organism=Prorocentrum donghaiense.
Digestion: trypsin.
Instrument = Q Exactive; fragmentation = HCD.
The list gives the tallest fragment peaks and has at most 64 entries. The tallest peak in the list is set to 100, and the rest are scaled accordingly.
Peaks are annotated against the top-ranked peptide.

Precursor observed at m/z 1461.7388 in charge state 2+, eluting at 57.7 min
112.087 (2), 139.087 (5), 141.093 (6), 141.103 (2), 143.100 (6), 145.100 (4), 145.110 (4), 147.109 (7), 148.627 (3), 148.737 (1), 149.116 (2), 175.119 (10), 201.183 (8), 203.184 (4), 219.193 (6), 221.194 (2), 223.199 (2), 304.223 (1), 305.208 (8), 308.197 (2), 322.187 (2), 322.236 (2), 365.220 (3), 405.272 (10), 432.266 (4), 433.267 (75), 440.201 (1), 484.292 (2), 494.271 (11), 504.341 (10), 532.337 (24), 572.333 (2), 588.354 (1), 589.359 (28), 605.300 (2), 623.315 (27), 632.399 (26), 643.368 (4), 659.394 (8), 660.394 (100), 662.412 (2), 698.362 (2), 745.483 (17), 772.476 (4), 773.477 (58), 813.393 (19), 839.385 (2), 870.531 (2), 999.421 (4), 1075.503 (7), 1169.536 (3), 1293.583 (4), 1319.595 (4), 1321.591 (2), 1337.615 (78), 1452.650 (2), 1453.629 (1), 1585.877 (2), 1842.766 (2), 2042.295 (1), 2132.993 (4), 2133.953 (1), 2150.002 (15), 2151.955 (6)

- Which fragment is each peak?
  175.12 (y1 +R); 322.19 (y2 +F); 494.27 (y4 +AT); 623.32 (y5 +E); 839.39 (y7 +TD); 999.42 (y8 +C[+57.0215]); 1169.54 (y10 +GL); 1337.62 (y12 +PA); 1452.65 (y13 +D); 2150.00 (y19); 1075.50 (y19²⁺); 433.27 (b1 +[+304.2054]-Q); 532.34 (b2 +V); 589.36 (b3 +G); 660.39 (b4 +A); 773.48 (b5 +L); 870.53 (b6 +P); 1585.88 (b12); 605.30 (y5-H2O); 1319.60 (y12-H2O); 2132.99 (y19-NH3); 572.33 (b3-NH3); 643.37 (b4-NH3); 405.27 (a1); 504.34 (a2); 632.40 (a4); 745.48 (a5); 308.20 (int. LPP); 365.22 (int. PPLG); 698.36 (int. PPLGFW); 112.09 (imm. R-NH3)

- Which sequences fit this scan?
  [+304.2054]-QVGALPPLGFWDPAGLC[+57.0215]TDEATFR (almost certain, 99%)

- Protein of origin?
  Uncharacterized protein (PCOR1329_LOCUS63013, A0ABN9W4Z5, Prorocentrum cordatum), residues 451 to 474; it is shared, with other genes numbering 1.